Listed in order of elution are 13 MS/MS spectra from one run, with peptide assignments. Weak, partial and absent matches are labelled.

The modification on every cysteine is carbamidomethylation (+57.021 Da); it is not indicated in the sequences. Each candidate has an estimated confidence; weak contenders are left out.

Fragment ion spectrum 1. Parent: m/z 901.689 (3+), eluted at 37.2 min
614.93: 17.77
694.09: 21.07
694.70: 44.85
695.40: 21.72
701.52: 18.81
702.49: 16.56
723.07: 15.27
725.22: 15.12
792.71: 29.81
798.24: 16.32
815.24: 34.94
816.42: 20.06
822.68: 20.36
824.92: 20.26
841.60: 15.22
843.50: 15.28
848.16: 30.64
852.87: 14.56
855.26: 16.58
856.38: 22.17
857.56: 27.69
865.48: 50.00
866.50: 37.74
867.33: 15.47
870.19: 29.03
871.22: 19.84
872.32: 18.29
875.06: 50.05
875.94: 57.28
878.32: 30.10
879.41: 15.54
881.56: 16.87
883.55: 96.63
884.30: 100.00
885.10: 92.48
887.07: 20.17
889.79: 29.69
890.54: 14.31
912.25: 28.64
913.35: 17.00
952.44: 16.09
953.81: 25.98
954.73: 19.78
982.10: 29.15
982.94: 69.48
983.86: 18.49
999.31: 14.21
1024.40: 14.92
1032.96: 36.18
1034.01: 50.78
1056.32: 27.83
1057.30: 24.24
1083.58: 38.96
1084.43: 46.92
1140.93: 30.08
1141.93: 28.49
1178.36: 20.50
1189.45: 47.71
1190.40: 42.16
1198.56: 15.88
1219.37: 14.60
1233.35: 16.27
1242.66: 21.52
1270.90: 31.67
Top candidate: YGSDDTTGGGYGTTEYGSGGGYGSTEGK, carrying a sodium ion in place of a proton (+21.982 Da) at an undetermined site
ID confidence: high
Alternatives: none in contention
Marked peaks: 1083.58 -> y23^2, 1032.96 -> y22^2, 815.24 -> y17^2, 1270.90 -> y27^2, 1140.93 -> y24^2, 982.10 -> b21^2, 912.25 -> y10, 1056.32 -> y12 or b11-H2O, 953.81 -> y20^2 or b20^2, 913.35 -> y10 M+1, 855.26 -> y9, 798.24 -> y8, 1198.56 -> y25^2, 1219.37 -> y13, 852.87 -> b17^2, 999.31 -> y11

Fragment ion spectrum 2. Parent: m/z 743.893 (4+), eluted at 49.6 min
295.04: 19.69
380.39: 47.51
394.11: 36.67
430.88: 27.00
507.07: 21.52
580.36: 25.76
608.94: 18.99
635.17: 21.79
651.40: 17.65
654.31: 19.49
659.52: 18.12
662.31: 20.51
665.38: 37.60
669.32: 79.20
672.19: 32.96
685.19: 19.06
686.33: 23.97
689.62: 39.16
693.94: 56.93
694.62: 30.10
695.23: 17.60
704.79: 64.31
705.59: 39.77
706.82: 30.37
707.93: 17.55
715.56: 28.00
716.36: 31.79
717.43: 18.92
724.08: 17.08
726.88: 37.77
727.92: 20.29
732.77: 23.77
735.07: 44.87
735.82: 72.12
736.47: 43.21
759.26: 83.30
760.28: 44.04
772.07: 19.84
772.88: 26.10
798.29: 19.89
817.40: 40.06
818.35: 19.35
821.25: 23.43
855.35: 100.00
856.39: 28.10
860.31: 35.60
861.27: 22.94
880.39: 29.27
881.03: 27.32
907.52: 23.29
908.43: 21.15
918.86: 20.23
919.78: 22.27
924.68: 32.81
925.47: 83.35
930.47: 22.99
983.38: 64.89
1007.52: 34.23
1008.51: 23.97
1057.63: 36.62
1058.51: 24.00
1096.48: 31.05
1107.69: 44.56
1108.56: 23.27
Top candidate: SLN(deam)DHHVLLEGTLLKPNMVTPGSENKK
ID confidence: moderate
Alternatives: none in contention
Marked peaks: 759.26 -> y7, 1107.69 -> b20^2, 760.28 -> y7 M+1, 860.31 -> y8, 1007.52 -> b18^2, 672.19 -> b18^3, 716.36 -> b13^2, 715.56 -> y13^2, 430.88 -> b4 or y8^2, 907.52 -> y17^2, 861.27 -> y8 M+1, 662.31 -> y6, 772.07 -> y14^2, 608.94 -> b11^2, 659.52 -> b12^2, 651.40 -> y12^2

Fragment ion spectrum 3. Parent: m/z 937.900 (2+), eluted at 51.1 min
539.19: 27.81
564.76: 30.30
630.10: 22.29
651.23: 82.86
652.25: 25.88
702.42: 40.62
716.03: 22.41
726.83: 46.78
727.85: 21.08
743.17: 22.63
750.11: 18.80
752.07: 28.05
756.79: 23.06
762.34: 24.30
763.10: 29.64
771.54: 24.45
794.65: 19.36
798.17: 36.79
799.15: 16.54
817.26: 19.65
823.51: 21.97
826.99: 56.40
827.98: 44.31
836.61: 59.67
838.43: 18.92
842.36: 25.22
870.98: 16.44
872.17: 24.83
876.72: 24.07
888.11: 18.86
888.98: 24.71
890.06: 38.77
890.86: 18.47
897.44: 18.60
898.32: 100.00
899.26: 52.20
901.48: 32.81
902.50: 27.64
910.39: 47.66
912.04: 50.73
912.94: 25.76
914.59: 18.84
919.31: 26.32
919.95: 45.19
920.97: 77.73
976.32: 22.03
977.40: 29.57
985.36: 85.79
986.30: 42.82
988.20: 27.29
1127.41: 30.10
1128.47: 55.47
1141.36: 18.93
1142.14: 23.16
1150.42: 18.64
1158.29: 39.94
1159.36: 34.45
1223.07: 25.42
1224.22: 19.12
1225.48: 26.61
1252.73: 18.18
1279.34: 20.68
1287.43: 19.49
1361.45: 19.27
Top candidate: FAESCMYSPVYSNYR with an M+1 precursor
ID confidence: moderate
Alternatives: none in contention
Marked peaks: 898.32 -> y7, 985.36 -> y8, 899.26 -> y7 M+1, 986.30 -> y8 M+1, 702.42 -> y5, 539.19 -> y4, 976.32 -> b8, 1279.34 -> y10

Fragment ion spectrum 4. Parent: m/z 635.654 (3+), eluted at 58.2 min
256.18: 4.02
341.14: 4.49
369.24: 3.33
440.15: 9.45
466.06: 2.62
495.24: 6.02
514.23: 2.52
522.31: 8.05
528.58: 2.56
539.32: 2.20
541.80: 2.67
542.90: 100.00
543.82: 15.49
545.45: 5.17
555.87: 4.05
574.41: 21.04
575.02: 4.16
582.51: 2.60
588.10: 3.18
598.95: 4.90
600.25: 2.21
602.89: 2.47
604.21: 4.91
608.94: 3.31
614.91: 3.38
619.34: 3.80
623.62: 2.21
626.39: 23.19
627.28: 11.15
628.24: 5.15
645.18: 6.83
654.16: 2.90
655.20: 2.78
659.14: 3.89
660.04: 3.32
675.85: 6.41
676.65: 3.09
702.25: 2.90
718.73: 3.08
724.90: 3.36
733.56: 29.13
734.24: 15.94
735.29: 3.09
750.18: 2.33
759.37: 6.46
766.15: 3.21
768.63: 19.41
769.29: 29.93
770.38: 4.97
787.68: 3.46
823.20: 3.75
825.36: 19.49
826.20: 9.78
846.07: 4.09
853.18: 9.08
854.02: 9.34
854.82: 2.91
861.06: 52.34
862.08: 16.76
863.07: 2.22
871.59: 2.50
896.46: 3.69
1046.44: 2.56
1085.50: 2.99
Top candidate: LAALADVYVN(deam)DAFGTAHR
ID confidence: high
Alternatives: none in contention
Mods: deamidation on N10
Formula: C85H129N23O27
Explained intensity: 34%
Cleavages seen: 8 of 17
Residues whose order the peaks leave open: V7-V9, N10-D11, A12-R18
Marked peaks: 861.06 -> y16^2, 769.29 -> y14^2, 733.56 -> y13^2, 626.39 -> y11^2 or a7, 825.36 -> y15^2, 440.15 -> b5, 759.37 -> y7, 675.85 -> y12^2, 495.24 -> y9^2, 256.18 -> b3, 896.46 -> y17^2, 369.24 -> b4

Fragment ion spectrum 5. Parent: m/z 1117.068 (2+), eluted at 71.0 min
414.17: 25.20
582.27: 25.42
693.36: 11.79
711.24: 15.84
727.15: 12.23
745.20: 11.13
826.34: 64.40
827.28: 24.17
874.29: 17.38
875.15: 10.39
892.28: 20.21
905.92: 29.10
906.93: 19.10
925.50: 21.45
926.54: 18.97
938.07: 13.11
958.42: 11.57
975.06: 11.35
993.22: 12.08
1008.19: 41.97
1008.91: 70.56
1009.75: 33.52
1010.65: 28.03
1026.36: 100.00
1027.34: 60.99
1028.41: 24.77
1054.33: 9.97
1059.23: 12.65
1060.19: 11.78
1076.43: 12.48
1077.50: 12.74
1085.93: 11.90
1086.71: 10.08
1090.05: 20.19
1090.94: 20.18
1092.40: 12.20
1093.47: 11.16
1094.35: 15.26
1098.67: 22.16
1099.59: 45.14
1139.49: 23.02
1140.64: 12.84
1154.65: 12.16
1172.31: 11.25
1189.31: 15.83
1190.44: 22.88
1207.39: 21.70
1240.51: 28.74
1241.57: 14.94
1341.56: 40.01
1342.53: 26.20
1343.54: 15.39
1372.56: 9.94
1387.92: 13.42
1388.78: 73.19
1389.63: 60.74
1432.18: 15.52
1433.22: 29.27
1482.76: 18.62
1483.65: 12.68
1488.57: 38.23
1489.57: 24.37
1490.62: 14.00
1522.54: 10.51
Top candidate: VDTNSN(deam)LFTTITVDEPAPGLK
ID confidence: low
Alternatives: VDTN(deam)SNLFTTITVDEPAPGLK (low)
Marked peaks, taking the likeliest candidate: 1026.36 -> y10, 826.34 -> y8, 1027.34 -> y10 M+1, 1341.56 -> y13, 1488.57 -> y14, 1240.51 -> y12, 1342.53 -> y13 M+1, 582.27 -> y6, 414.17 -> y4, 1489.57 -> y14 M+1, 827.28 -> y8 M+1, 1139.49 -> y11, 1190.44 -> b11-NH3, 1207.39 -> b11, 925.50 -> y9, 892.28 -> b8, 874.29 -> b8-H2O, 711.24 -> y7, 1094.35 -> b10, 1241.57 -> y12 M+1, 1140.64 -> y11 M+1, 1076.43 -> b10-H2O, 727.15 -> b7-H2O, 993.22 -> b9, 745.20 -> b7, 1522.54 -> b14

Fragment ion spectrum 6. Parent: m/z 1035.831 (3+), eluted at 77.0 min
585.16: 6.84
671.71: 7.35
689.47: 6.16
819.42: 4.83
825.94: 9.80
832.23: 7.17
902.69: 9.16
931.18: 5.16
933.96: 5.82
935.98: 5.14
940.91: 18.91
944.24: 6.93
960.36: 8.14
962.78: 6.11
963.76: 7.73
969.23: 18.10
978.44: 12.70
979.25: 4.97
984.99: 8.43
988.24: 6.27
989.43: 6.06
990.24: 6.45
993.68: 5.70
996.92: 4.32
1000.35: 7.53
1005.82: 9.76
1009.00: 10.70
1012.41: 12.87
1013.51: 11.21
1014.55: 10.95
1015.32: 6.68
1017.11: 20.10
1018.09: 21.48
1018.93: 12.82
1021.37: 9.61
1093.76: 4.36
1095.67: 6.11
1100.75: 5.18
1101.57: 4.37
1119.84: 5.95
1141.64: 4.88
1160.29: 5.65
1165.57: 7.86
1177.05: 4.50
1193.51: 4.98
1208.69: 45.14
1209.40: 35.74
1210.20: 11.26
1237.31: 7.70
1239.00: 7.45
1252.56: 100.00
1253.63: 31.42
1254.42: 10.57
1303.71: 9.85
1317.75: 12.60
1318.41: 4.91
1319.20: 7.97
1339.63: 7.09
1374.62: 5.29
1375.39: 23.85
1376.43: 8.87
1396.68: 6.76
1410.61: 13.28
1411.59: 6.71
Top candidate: ATIANMSPEYGATM(ox)GFFPVDHVTLDYLK with an M+1 precursor
ID confidence: high
Alternatives: none in contention
Mods: oxidation on M14
Formula: C141H210N32O43S2
Explained intensity: 30%
Cleavages seen: 10 of 27
Residues whose order the peaks leave open: A1-T2, Y10-M14, G15-V22, T23-K28
Marked peaks: 1252.56 -> y22^2, 1208.69 -> y21^2, 1410.61 -> y25^2, 978.44 -> y26^3, 1317.75 -> y23^2, 825.94 -> y14^2, 689.47 -> b7, 1095.67 -> y19^2, 1160.29 -> y20^2, 1374.62 -> y24^2, 1177.05 -> b22^2

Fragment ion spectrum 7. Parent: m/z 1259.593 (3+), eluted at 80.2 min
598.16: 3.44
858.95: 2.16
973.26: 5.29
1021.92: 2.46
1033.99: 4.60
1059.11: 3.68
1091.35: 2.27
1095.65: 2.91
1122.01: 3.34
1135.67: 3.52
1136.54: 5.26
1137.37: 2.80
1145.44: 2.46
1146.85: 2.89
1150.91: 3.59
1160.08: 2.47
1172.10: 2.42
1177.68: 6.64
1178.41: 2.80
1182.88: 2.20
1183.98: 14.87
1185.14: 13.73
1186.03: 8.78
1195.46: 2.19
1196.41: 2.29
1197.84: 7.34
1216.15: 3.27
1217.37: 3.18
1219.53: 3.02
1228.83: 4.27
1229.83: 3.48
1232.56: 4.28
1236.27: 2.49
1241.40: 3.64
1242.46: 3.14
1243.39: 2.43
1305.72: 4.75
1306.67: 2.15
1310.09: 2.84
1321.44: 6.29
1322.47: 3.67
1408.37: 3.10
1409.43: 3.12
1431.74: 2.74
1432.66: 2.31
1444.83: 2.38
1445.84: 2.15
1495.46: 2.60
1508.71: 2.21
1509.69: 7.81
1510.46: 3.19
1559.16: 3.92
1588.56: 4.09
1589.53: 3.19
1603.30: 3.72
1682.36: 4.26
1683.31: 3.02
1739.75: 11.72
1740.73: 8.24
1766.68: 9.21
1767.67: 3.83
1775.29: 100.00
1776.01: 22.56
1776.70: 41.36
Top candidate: DAPMFVVGVNEHEYKPDLDIVSNASCTTNCLAPL
ID confidence: high
Alternatives: none in contention
Mods: only the fixed ones
Formula: C163H254N42O55S3
Explained intensity: 39%
Cleavages seen: 6 of 33
Residues whose order the peaks leave open: D1-Y14, K15-I20, V21-S22, N23-A24, S25-L31, P33-L34
Marked peaks: 1775.29 -> b32^2, 1183.98 -> b32^3, 1739.75 -> b31^2, 1766.68 -> b32-NH3^2, 1321.44 -> y12, 1136.54 -> y10, 1588.56 -> b14, 1322.47 -> y12 M+1, 1135.67 -> b20^2, 1589.53 -> b14 M+1, 1137.37 -> y10 M+1

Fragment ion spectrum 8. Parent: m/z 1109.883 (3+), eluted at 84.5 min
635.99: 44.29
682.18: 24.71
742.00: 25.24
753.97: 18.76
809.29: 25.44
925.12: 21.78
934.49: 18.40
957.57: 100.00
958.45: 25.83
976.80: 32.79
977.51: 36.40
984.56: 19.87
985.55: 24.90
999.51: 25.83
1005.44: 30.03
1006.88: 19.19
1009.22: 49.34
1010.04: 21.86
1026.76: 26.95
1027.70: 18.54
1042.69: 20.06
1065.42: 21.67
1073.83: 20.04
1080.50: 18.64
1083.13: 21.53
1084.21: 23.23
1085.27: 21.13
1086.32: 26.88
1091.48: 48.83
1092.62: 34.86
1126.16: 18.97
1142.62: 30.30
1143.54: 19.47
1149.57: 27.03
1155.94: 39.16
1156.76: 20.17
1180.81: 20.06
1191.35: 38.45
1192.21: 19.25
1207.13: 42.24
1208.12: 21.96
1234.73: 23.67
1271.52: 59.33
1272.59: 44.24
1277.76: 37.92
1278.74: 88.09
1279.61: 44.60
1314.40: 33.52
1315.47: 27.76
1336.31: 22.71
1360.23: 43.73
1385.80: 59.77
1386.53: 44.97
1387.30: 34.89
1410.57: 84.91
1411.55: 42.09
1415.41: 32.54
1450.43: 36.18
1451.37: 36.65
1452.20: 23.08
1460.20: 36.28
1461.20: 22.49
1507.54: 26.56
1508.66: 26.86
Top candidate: GFGFVTYSSAEEVNNAIESLDGVDLN(deam)GRPIR
ID confidence: moderate
Alternatives: GFGFVTYSSAEEVNN(deam)AIESLDGVDLNGRPIR (very low)
Marked peaks, taking the likeliest candidate: 1278.74 -> y24^2, 1410.57 -> y26^2, 1091.48 -> y20^2, 1360.23 -> y25^2, 1155.94 -> y21^2, 977.51 -> y18^2, 1460.20 -> y27^2, 999.51 -> b10-H2O, 1080.50 -> y10-NH3

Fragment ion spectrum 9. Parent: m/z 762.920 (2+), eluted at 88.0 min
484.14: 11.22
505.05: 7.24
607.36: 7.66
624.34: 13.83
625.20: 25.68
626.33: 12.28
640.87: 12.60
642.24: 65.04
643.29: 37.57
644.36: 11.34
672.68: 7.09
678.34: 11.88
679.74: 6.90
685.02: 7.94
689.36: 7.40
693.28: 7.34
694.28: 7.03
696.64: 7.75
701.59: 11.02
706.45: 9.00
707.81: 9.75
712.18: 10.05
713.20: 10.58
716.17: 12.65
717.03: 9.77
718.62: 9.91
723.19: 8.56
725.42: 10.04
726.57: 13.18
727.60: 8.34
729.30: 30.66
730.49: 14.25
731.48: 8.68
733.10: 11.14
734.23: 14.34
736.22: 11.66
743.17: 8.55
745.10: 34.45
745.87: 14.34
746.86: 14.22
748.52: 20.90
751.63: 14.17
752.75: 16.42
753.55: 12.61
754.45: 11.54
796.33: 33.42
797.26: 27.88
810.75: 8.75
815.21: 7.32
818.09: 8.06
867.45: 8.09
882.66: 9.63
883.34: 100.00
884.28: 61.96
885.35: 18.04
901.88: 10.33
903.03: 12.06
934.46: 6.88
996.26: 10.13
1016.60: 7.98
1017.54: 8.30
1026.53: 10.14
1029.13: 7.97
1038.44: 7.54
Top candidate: ITNVTLSPSIIFGY
ID confidence: very low
Alternatives: none in contention
Marked peaks: 883.34 -> y8, 642.24 -> b6, 884.28 -> y8 M+1, 796.33 -> y7, 729.30 -> b7, 625.20 -> b6-NH3, 730.49 -> b7 M+1, 624.34 -> b6-H2O, 626.33 -> b6-NH3 M+1, 1026.53 -> b10, 996.26 -> y9

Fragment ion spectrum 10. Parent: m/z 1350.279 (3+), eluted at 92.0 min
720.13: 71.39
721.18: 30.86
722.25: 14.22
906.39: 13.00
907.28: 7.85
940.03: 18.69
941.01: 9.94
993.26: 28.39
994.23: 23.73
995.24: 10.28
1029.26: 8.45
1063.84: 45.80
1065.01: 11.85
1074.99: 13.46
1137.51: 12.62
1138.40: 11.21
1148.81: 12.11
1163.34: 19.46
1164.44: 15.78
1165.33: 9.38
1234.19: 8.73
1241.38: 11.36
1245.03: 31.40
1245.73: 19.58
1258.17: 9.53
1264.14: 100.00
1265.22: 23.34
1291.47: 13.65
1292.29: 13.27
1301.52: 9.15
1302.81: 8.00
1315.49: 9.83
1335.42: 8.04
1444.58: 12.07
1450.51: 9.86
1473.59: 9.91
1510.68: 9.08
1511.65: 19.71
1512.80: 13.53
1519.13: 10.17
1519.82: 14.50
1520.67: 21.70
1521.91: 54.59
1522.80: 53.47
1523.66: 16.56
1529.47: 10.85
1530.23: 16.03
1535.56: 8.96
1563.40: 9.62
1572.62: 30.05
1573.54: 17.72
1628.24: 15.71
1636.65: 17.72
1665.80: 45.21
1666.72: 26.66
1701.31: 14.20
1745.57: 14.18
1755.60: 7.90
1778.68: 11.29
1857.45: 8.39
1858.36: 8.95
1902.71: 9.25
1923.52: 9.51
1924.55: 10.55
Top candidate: FLGPFSEQTPSYLTGEFPGDYGWDTAGLSADPETFAR with a sodium ion in place of a proton (+21.982 Da) (unlocalised)
ID confidence: low
Alternatives: none in contention
Marked peaks: 720.13 -> y6, 1521.91 -> y28^2, 1063.84 -> y20^2, 721.18 -> y6 M+1, 1572.62 -> y29^2 or b29^2, 993.26 -> y9, 1163.34 -> y11, 1636.65 -> y15, 1164.44 -> y11 M+1, 1291.47 -> y24^2, 906.39 -> y8 or b8, 1241.38 -> y23^2, 1924.55 -> b17 M+1, 1450.51 -> y14, 1923.52 -> b17, 1902.71 -> b35^2, 1234.19 -> y12, 1335.42 -> y13

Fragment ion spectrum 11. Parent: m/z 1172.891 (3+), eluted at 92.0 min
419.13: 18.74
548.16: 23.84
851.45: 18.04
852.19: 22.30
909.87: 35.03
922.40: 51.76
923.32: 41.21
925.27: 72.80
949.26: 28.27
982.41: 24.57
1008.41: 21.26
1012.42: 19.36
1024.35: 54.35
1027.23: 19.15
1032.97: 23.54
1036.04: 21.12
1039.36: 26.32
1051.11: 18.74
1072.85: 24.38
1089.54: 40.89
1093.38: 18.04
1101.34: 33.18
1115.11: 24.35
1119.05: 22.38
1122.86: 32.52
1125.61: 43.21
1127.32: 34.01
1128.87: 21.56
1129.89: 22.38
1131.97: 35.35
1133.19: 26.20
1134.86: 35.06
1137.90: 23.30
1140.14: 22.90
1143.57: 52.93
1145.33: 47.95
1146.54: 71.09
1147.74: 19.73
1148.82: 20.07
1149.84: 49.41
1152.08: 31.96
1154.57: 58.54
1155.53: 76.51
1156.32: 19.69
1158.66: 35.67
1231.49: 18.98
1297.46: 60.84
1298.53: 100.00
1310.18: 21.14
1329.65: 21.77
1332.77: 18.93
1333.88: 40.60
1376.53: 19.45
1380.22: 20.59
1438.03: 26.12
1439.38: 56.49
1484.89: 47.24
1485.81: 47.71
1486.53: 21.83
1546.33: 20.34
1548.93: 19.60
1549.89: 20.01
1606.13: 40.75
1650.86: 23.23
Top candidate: LVLVDTPLAPYFSECITSEDLDDM(ox)NIEIMR with an M+1 precursor
ID confidence: low
Alternatives: LVLVDTPLAPYFSECLTSEDLDDM(ox)NIEIMR with an M+1 precursor (very low); LVLVDTPLAPYFSECLTSEDLDDM(ox)N(deam)IEIMR (very low)
Marked peaks, taking the likeliest candidate: 1297.46 -> y21^2 or b23^2, 922.40 -> y7, 1484.89 -> b26^2, 1606.13 -> b28^2, 909.87 -> b16^2, 1438.03 -> y24^2, 548.16 -> y4, 1329.65 -> b12, 1546.33 -> y26^2, 419.13 -> y3, 851.45 -> b8

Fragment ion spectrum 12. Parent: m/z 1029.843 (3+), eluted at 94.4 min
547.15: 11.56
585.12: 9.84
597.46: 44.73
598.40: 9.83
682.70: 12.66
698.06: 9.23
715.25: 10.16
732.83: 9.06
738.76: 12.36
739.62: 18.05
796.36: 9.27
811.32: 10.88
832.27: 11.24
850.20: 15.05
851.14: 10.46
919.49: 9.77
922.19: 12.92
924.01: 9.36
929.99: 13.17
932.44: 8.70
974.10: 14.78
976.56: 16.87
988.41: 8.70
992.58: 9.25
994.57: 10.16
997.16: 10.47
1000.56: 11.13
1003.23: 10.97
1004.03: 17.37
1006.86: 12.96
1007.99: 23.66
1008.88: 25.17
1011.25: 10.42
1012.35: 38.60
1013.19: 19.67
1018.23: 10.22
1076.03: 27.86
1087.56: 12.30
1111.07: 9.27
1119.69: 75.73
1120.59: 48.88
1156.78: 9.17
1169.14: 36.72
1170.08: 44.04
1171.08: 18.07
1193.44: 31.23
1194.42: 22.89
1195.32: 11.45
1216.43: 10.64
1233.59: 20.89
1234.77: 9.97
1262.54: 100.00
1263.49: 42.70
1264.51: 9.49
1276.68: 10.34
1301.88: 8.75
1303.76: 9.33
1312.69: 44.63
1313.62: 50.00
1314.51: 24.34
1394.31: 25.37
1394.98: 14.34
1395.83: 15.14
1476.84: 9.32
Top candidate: N(deam)GGAYTGEVSAEM(ox)LVDLGIPWVIIGHSER
ID confidence: high
Alternatives: none in contention
Mods: deamidation on N1 and oxidation on M13
Formula: C136H211N35O45S
Explained intensity: 43%
Cleavages seen: 13 of 28
Residues whose order the peaks leave open: N1-A4, A11-V15, L17-I19, P20-V22, G25-R29
Marked peaks: 1262.54 -> y23^2, 1119.69 -> y20^2, 597.46 -> y10^2, 1312.69 -> y24^2, 1169.14 -> y21^2, 1193.44 -> y10, 1076.03 -> y19^2, 1394.31 -> y25^2, 1194.42 -> y10 M+1, 1233.59 -> y22^2, 850.20 -> b9, 929.99 -> y25^3, 547.15 -> b6-H2O, 832.27 -> b9-H2O, 811.32 -> y7, 851.14 -> b9 M+1, 585.12 -> y5, 1476.84 -> y13, 796.36 -> y14^2, 698.06 -> y6

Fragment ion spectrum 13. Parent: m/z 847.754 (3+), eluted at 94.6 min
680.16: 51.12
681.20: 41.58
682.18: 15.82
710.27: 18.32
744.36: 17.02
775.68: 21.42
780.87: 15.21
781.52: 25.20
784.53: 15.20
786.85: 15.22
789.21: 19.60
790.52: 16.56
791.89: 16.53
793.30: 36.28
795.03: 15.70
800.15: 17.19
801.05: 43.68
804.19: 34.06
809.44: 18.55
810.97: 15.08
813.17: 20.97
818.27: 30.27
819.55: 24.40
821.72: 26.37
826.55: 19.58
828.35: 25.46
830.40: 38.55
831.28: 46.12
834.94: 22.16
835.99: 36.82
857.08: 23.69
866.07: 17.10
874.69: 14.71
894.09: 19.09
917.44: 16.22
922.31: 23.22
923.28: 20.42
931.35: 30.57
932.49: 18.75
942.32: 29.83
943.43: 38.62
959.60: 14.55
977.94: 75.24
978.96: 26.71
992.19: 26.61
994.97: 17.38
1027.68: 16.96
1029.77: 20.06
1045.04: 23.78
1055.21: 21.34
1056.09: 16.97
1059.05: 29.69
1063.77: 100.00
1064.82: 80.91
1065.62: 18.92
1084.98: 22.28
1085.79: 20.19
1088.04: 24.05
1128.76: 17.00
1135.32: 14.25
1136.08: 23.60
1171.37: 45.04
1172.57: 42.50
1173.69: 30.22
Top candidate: AEATDVANAVLDGSDAILLGAETFR with a sodium ion in place of a proton (+21.982 Da); the site is not settled
ID confidence: low
Alternatives: none in contention
Marked peaks: 977.94 -> y19^2, 680.16 -> y6, 1171.37 -> y23^2, 793.30 -> y7, 931.35 -> b19^2, 818.27 -> b17^2, 942.32 -> b10 or y18^2, 1084.98 -> y21^2, 1027.68 -> y20^2

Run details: Enzyme used for proteolysis: trypsin. For these spectra the fragmentation method was CID. Expect fragment mass errors of up to 0.5 m/z.